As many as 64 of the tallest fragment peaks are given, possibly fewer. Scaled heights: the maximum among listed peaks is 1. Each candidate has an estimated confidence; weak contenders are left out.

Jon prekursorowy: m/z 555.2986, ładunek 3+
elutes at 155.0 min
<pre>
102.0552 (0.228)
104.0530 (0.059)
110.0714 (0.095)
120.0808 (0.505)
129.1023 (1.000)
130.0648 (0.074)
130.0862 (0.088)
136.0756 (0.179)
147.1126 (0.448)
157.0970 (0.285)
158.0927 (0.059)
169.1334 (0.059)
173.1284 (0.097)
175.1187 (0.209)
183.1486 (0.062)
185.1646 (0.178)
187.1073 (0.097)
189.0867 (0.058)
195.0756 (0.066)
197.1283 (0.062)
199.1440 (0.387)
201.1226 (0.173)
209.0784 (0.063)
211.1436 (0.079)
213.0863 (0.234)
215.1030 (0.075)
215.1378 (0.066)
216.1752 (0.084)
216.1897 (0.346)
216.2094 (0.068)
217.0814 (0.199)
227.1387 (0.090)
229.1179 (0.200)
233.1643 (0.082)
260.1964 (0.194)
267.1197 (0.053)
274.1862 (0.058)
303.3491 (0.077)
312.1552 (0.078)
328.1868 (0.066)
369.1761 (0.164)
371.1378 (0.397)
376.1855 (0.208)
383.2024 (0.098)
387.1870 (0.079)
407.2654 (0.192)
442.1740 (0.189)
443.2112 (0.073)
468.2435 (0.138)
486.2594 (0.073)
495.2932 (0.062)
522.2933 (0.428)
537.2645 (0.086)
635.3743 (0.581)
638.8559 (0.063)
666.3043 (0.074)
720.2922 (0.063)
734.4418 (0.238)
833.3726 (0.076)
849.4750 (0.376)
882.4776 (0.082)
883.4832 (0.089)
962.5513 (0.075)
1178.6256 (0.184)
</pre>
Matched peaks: imm(E) = 102.0552, imm(F) = 120.0808, a2 = 129.1023, y1-NH3 = 130.0862, y1 = 147.1126, b2 = 157.0970, int(TV-CO) = 173.1284, int(VS) = 187.1073, int(SE-CO) = 189.0867, int(TV) = 201.1226, int(DV) = 215.1030, int(SE) = 217.0814, int(VE) = 229.1179, y2 = 260.1964, int(LDV) = 328.1868, b4-H2O = 369.1761, int(IDF) = 376.1855, b4 = 387.1870, y3 = 407.2654, int(DVID) = 443.2112, b5-H2O = 468.2435, b5 = 486.2594, y4 = 522.2933, y5 = 635.3743, y6 = 734.4418, y7 = 849.4750, y8 = 962.5513, y10 = 1178.6256
Plausible peptides: {"GVETVSELDVIDFLK": "very strong, 99%"}
PTMs: none
Molecular formula: C75H122N16O26
Calculated mass: 1662.8716 Da
Error: +1.4 ppm
Backbone bonds with an ion: 11 of 14
Order taken from the database: G1-V2, E3-T4, S6-E7

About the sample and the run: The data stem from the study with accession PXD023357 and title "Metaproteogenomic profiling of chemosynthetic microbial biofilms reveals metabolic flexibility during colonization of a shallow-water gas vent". Experimental condition: organism: microbial mat metagenome (Epsilon- and Gammaproteobacteria); material: filamentous microbial biofilm; setting: shallow-water marine gas vent, about 3 m depth; extract: total protein, Laemmli buffer and urea, in-gel trypsin digest; method: label-free nanoLC-MS/MS, C18, Q Exactive HF, data-dependent acquisition. Digest: trypsin.